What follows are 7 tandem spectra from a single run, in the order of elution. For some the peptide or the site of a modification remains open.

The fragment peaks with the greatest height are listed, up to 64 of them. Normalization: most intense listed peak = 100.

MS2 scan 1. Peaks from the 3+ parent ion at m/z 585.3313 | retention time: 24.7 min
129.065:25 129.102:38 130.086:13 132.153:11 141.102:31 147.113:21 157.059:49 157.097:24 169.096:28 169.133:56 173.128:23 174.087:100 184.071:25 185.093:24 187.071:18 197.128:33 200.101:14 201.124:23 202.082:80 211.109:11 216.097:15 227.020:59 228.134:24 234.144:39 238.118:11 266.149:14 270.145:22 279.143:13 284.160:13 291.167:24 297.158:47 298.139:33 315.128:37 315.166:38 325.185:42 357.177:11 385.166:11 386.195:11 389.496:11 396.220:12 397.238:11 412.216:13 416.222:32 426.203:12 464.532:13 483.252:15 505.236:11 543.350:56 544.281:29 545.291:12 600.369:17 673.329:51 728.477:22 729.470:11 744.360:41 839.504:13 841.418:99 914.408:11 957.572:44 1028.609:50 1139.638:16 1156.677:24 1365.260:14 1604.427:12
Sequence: NSLSPVQATQK(cam)PLVSK (0.75)
Ion assignments: 147.113 y1, 234.144 y2, 543.350 y5, 957.572 y8, 1028.609 y9, 1156.677 y10, 202.082 b2, 315.166 b3, 129.102 y1-H2O, 130.086 y1-NH3, 839.504 y7-NH3, 1139.638 y10-NH3, 184.071 b2-H2O, 297.158 b3-H2O, 298.139 b3-NH3, 174.087 a2, 266.149 int SPV-H2O, 284.160 int SPV, 325.185 int PVQ, 412.216 int SPVQ

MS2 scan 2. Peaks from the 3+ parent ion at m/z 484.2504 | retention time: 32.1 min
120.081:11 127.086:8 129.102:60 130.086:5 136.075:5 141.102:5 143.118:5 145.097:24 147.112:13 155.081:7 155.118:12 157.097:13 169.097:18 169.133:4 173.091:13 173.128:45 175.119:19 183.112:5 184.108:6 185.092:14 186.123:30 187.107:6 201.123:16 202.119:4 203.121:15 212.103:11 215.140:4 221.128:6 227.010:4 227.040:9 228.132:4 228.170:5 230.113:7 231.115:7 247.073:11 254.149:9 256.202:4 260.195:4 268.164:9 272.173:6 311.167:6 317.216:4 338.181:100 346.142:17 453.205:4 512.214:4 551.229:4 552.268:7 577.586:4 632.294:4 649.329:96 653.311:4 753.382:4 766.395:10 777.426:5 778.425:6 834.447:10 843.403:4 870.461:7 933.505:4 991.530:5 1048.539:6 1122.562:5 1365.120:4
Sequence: ATVMDVK(cam)PVDYR (0.45); or (cam)-ATVMDVKPVDYR (0.25)
These differ only in where the modification sits.
Ion assignments (first sequence): 175.119 y1, 338.181 y2, 453.205 y3, 552.268 y4, 649.329 y5, 834.447 y6, 933.505 y7, 1048.539 y8, 173.091 b2, 632.294 y5-NH3, 155.081 b2-H2O, 254.149 b3-H2O, 145.097 a2, 346.142 int VMD, 136.075 Y immonium

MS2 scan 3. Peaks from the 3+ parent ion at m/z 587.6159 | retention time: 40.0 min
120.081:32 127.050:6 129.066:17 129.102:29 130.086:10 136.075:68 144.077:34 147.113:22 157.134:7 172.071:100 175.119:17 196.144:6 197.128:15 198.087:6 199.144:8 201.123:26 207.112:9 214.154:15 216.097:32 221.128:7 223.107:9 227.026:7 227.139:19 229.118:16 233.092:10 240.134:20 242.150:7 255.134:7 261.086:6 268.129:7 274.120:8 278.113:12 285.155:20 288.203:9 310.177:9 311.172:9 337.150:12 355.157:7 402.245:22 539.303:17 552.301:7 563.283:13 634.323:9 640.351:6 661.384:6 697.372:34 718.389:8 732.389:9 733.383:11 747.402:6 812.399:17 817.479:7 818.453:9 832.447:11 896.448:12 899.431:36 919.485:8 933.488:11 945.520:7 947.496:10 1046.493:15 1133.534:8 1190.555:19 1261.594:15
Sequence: (carb)-QLSQAGSFSDGTHGGLR (0.85)
Precursor mass error: +1.2 ppm
Ion assignments: 175.119 y1, 288.203 y2, 402.245 y4, 539.303 y5, 640.351 y6, 697.372 y7, 812.399 y8, 899.431 y9, 1046.493 y10, 1133.534 y11, 1190.555 y12, 1261.594 y13, 172.071 b1, 285.155 b2, 268.129 b2-NH3, 355.157 b3-NH3, 144.077 a1, 129.066 int AG, 198.087 int SQ-H2O, 201.123 int LS, 216.097 int SQ, 120.081 F immonium

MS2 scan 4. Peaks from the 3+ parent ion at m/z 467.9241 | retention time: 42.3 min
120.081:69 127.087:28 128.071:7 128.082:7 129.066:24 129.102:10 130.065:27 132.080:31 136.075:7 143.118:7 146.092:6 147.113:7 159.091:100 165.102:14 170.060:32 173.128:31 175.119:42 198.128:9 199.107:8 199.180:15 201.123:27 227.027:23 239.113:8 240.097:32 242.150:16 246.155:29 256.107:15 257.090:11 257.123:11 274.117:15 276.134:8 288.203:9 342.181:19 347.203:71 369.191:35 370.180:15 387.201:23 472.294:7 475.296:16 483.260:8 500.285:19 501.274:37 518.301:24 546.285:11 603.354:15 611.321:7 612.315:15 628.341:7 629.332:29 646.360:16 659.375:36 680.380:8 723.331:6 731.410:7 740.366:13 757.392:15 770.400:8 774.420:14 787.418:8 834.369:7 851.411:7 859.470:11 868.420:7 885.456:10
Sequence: WSLLQQQK(carb)TAR (0.90)
Precursor mass error: -1.4 ppm
Ion assignments: 175.119 y1, 246.155 y2, 347.203 y3, 518.301 y4, 646.360 y5, 774.420 y6, 274.117 b2, 387.201 b3, 500.285 b4, 628.341 b5, 165.102 y3-H2O²⁺, 501.274 y4-NH3, 629.332 y5-NH3, 757.392 y6-NH3, 885.456 y7-NH3, 256.107 b2-H2O, 369.191 b3-H2O, 611.321 b5-NH3, 173.128 int SL-CO, 201.123 int SL, 242.150 int LQ, 257.123 int QQ, 159.091 W immonium

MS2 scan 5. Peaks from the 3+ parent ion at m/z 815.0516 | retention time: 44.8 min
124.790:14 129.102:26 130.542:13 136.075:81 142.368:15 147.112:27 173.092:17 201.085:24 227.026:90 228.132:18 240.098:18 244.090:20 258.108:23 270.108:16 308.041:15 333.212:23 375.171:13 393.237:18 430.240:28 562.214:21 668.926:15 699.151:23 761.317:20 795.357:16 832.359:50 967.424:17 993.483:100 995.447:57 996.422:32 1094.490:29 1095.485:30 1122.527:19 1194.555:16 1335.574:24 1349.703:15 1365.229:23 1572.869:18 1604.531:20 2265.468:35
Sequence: (cam)-KDGSC(cam)GVAYVVQEPGDYEVSVK (0.30)
Ion assignments: 147.112 y1, 333.212 y3, 993.483 y9, 1122.527 y10, 761.317 b7, 832.359 b8, 1094.490 b10, 129.102 y1-H2O, 228.132 int GVA, 270.108 int PGD, 562.214 int PGDYE, 136.075 Y immonium, 1095.485 b10 iso1

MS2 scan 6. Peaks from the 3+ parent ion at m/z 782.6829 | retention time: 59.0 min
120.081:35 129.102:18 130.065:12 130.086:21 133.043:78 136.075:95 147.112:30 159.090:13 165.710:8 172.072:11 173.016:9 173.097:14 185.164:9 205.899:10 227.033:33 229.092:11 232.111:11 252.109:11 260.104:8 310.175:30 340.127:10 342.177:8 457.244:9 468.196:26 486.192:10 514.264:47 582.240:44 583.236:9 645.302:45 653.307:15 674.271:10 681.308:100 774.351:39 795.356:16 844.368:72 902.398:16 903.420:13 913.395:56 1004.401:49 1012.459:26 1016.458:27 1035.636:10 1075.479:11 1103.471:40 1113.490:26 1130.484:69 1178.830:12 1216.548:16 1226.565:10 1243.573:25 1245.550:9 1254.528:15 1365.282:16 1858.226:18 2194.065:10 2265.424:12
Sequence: (cam)-SWHNVYC(cam)VINNQEMGFYK (0.60); or SWH(cam)NVYC(cam)VINNQEMGFYK (0.10)
These differ only in where the modification sits.
Ion assignments (first sequence): 147.112 y1, 310.175 y2, 457.244 y3, 514.264 y4, 645.302 y5, 774.351 y6, 902.398 y7, 1016.458 y8, 1130.484 y9, 1243.573 y10, 468.196 b3, 582.240 b4, 681.308 b5, 844.368 b6, 1004.401 b7, 1103.471 b8, 1216.548 b9, 129.102 y1-H2O, 130.086 y1-NH3, 1075.479 a8, 229.092 int NN, 232.111 int C(cam)V-CO, 252.109 int HN, 260.104 int C(cam)V, 342.177 int INN, 486.192 int NNQE, 120.081 F immonium, 133.043 C(cam) immonium, 136.075 Y immonium, 159.090 W immonium

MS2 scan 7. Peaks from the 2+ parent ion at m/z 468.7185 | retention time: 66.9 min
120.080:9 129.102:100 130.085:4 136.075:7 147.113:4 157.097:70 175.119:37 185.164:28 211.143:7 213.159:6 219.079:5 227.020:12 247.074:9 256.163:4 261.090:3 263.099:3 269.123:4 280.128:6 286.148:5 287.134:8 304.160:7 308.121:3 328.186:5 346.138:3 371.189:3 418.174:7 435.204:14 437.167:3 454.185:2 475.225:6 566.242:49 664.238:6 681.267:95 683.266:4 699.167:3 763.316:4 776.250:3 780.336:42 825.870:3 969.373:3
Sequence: (carb)-LVDMMER (0.90)
Precursor mass error: +2.1 ppm
Ion assignments: 175.119 y1, 304.160 y2, 435.204 y3, 566.242 y4, 681.267 y5, 780.336 y6, 157.097 b1, 256.163 b2, 371.189 b3, 286.148 y2-H2O, 287.134 y2-NH3, 418.174 y3-NH3, 664.238 y5-NH3, 763.316 y6-NH3, 129.102 a1, 219.079 int DM-CO, 247.074 int DM, 261.090 int ME

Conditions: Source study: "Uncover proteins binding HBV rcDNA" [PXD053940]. Derived from Homo sapiens. Sample conditions: strain: HepG2-NTCP-K7; material: cell extract; time: 5 min; extract: streptavidin bead pull-down, urea elution. Proteolysis: trypsin. How were the spectra acquired? On Orbitrap Exploris 480, using HCD.